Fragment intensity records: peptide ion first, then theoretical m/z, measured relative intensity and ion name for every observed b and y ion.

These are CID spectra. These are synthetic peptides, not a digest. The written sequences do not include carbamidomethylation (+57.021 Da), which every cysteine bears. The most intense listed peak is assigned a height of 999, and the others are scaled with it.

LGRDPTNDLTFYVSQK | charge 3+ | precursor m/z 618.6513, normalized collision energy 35
275.1714 20 y2
327.2139 10 b3
362.2034 330 y3
377.6957 30 b7^2+
386.2054 70 y6^2+
435.2092 500 b8^2+
436.7292 180 y7^2+
442.2408 60 b4
461.2718 290 y4
491.7513 939 b9^2+
493.2713 70 y8^2+
542.2751 799 b10^2+
607.8062 480 y10^2+
624.3351 240 y5
640.3413 70 b6
697.3409 270 b12^2+
706.8564 70 y12^2+
746.8752 410 b13^2+
754.3842 70 b7
771.4036 779 y6
790.3912 90 b14^2+
854.4205 150 b15^2+
869.4112 160 b8
870.9312 70 y15^2+
872.4512 999 y7
982.4952 150 b9
985.5353 70 y8
1083.5430 70 b10
1100.5623 40 y9
1230.6113 10 b11

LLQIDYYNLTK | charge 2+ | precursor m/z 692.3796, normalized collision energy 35
227.1754 50 b2
248.1605 50 y2
355.2340 250 b3
361.2445 60 y3
458.7242 20 y7^2+
468.3181 100 b4
475.2875 170 y4
579.2955 639 y9^2+
583.3450 999 b5
635.8375 170 y10^2+
638.3508 290 y5
746.4083 90 b6
801.4141 200 y6
909.4716 70 b7
916.4411 579 y7
1023.5146 40 b8
1029.5251 569 y8
1136.5986 70 b9
1157.5837 340 y9
1237.6464 90 b10

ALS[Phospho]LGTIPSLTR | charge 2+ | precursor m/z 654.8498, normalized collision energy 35
276.1666 20 y2
352.1268 20 b3
389.2507 10 y3
476.2827 20 y4
522.2324 10 b5
562.7892 20 y10^2+
573.3355 999 y5
623.2800 10 b6
686.4196 130 y6
736.3641 30 b7
787.4672 80 y7
844.4887 240 y8
957.5728 30 y9
1124.5712 20 y10

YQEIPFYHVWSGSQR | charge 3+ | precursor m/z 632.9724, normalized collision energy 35
292.1292 160 b2
421.1718 100 b3
447.2310 10 y4
478.7385 10 y8^2+
534.2559 130 b4
560.2701 10 y9^2+
589.2875 40 b9^2+
682.3307 799 y11^2+
720.3423 50 y6
738.8727 250 y12^2+
803.3940 999 y13^2+
819.4108 20 y7
867.4233 20 y14^2+

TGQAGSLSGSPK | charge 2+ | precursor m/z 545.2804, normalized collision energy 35
159.0764 20 b2
244.1656 140 y2
287.1350 240 b3
294.6712 10 y6^2+
331.1976 90 y3
358.1721 300 b4
366.6980 30 y8^2+
388.2191 130 y4
402.2165 10 y9^2+
415.1936 60 b5
466.2458 290 y10^2+
475.2511 400 y5
494.7565 70 y11^2+
502.2256 100 b6
588.3351 190 y6
615.3097 50 b7
675.3672 220 y7
702.3417 90 b8
732.3887 999 y8
759.3632 60 b9
803.4258 769 y9
846.3952 110 b10
931.4843 40 y10
943.4479 10 b11
988.5058 20 y11

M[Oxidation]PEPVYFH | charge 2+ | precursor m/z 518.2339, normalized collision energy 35
156.0768 100 y1
245.0954 280 b2
283.1421 20 y4^2+
303.1452 160 y2
331.6685 30 y5^2+
374.1380 509 b3
396.1898 10 y6^2+
444.7162 90 y7^2+
466.2085 170 y3
471.1908 30 b4
565.2769 30 y4
570.2592 50 b5
662.3297 999 y5
733.3225 70 b6
791.3723 160 y6
880.3909 220 b7
888.4250 80 y7